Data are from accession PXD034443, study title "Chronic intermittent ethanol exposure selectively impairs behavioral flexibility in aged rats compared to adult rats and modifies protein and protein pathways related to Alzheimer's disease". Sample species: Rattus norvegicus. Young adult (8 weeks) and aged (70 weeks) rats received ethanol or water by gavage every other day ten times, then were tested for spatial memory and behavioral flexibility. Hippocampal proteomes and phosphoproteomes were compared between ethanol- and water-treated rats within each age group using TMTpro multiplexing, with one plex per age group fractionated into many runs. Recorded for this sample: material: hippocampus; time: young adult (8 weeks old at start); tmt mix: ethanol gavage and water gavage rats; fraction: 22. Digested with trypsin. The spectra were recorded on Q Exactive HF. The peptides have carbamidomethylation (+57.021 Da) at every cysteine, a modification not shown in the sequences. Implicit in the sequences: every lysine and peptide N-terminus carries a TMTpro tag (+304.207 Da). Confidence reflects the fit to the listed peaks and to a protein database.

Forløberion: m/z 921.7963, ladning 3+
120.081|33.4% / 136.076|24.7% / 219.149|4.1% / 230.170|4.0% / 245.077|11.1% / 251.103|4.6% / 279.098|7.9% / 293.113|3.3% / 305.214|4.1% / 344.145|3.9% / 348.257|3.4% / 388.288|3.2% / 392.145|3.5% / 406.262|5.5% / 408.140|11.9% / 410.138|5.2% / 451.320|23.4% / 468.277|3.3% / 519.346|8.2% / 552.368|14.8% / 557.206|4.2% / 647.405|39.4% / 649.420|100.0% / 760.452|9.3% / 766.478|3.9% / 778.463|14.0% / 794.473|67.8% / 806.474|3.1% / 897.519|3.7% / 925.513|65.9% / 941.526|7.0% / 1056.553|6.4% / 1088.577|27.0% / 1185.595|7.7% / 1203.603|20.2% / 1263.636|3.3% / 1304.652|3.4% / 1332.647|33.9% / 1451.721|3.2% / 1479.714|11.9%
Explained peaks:
120.081  F immonium
136.076  Y immonium
245.077  int. DE
251.103  int. YD-28
279.098  int. YD
293.113  int. YE
305.214  tag ion
344.145  int. VED
392.145  int. DEF
406.262  b1
408.140  int. YDE
410.138  int. MYD
451.320  y1
519.346  b2
552.368  y2
557.206  int. FMYD
647.405  b3
649.420  y3
760.452  y4-18
766.478  a4
778.463  y4
794.473  b4
897.519  a5
925.513  b5
941.526  y5
1056.553  y6
1088.577  b6
1185.595  y7
1203.603  b7
1304.652  a8
1332.647  b8
1451.721  a9
1479.714  b9
Peptide call: TLQFMYDEFVEDYEPTK (confidence 99%)
Formula: C115[13C]14H189N21[15N]4O39S
Calculated mass: 2762.3646 Da
Error: +0.9 ppm
Intensity explained: 96%
Backbone bonds with an ion: 16 of 16
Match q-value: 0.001
Observed mass: 2762.367 Da
Termini: one end was not made by the enzyme